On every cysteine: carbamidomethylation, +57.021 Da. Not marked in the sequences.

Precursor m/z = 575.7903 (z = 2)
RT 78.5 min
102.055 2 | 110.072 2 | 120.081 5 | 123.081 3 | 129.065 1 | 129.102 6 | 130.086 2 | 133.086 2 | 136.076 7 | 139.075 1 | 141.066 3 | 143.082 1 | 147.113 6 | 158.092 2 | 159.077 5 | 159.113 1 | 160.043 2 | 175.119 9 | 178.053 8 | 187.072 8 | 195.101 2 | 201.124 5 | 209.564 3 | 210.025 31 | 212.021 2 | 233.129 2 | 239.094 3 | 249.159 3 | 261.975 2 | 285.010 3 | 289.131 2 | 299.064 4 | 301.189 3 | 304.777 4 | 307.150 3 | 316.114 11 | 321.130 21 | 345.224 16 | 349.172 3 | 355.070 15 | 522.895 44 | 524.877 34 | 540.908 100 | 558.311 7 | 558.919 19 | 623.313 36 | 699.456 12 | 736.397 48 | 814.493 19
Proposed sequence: GEEVLYDLGR
Assignment confidence: 99%
Molecular formula: C50H79N13O18 | Calculated monoisotopic mass: 1149.5666 Da | Mass error: -0.5 ppm | Bond coverage: 6 of 9 | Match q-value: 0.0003 | From protein: AB hydrolase-1 domain-containing protein (CHLRE_12g489200v5, A0A2K3D289) | Taxon: Chlamydomonas reinhardtii | Neutral mass: 1149.566 Da | Residues whose order the peaks leave open: G1-E2, Y6-D7, L8-G9
Assigned peaks: {"imm E": 102.055, "imm Y": 136.076, "y1-NH3": 158.092, "a2": 159.077, "y1": 175.119, "b2": 187.072, "b3": 316.114, "y3": 345.224, "y5": 623.313, "y6": 736.397}

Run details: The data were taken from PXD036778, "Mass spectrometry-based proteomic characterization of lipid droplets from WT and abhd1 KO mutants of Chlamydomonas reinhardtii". This one is from Chlamydomonas reinhardtii. The sample: material: isolated lipid droplets; treatment: nitrogen starvation; genotype: abhd1-2 knockout. The peptides come from proteins digested with trypsin. Analysis was carried out on Q Exactive HF.